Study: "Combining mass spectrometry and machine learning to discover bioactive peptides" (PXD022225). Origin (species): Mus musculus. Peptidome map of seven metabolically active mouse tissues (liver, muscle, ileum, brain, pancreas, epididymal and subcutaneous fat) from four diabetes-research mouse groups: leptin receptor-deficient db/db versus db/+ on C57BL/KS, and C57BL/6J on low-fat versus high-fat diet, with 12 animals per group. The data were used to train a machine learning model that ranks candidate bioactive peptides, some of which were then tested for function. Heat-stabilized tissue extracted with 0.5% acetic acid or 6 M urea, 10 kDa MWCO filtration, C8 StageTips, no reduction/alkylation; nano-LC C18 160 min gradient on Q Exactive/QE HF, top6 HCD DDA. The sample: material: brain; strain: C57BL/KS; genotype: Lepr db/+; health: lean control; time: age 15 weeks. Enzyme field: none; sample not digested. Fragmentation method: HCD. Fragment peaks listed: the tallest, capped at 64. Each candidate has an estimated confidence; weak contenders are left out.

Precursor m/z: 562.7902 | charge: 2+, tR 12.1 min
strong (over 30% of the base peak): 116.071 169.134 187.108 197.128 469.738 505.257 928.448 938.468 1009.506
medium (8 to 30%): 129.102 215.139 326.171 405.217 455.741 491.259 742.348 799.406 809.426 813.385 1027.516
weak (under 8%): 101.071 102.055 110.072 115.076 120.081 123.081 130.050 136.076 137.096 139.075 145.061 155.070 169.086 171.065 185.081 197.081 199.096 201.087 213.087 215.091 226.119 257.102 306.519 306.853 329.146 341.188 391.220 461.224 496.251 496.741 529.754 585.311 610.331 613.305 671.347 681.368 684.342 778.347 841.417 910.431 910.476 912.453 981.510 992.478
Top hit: PVEQRAQEAP
Certainty: 99%
Modified residues: none; Calculated monoisotopic mass: 1123.5622 Da; Matched intensity: 76%; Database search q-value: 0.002; Measured neutral mass: 1123.566 Da
Explained peaks:
- 101.071: imm. Q
- 102.055: imm. E
- 116.071: y1
- 169.134: a2
- 187.108: y2
- 197.128: b2
- 201.087: int EA
- 326.171: b3
- 329.146: int AQE
- 341.188: b6++
- 405.217: b7++
- 461.224: b8-NH3++
- 469.738: b8++
- 496.251: b9-H2O++
- 496.741: b9-NH3++
- 505.257: b9++
- 610.331: b5
- 671.347: y6
- 681.368: b6
- 799.406: y7
- 809.426: b7
- 910.431: y8-H2O
- 910.476: a8
- 928.448: y8
- 938.468: b8
- 981.510: a9
- 992.478: b9-NH3
- 1009.506: b9
- 1027.516: y9